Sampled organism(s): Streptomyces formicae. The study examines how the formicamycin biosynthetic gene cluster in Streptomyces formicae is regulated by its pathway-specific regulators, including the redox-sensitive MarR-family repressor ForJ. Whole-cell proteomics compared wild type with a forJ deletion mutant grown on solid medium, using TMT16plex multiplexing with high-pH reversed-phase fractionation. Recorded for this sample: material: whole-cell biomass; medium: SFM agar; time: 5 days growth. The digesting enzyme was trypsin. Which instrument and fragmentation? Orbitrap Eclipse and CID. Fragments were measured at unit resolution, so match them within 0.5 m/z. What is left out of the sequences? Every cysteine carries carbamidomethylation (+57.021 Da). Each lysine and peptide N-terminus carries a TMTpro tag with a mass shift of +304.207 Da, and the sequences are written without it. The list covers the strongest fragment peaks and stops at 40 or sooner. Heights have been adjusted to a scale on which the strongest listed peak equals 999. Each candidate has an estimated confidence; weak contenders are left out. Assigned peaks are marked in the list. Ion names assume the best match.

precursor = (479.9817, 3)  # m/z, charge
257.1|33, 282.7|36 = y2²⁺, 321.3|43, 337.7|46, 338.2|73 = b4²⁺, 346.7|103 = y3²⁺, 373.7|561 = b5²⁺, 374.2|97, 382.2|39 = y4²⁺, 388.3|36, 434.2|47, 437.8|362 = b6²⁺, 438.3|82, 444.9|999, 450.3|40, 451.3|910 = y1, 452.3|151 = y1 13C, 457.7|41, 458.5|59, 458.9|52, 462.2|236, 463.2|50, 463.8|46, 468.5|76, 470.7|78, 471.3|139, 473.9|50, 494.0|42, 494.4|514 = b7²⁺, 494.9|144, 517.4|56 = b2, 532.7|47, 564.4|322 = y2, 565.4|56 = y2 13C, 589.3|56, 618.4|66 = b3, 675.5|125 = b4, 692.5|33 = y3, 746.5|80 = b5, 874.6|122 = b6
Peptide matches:
1. VLTGAQLK - 0.98
Mods: only the fixed ones | Chemical formula: C53[13C]14H118N12[15N]4O17 | Calculated mass: 1436.9212 Da | Backbone bonds with an ion: 6 of 7 | Protein: 2',3'-cyclic-nucleotide 2'-phosphodiesterase (KY5_1974, A0A291Q5V7) | Taxon: Streptomyces formicae | Precursor neutral mass: 1436.923 Da | Order not shown by the fragments: V1-L2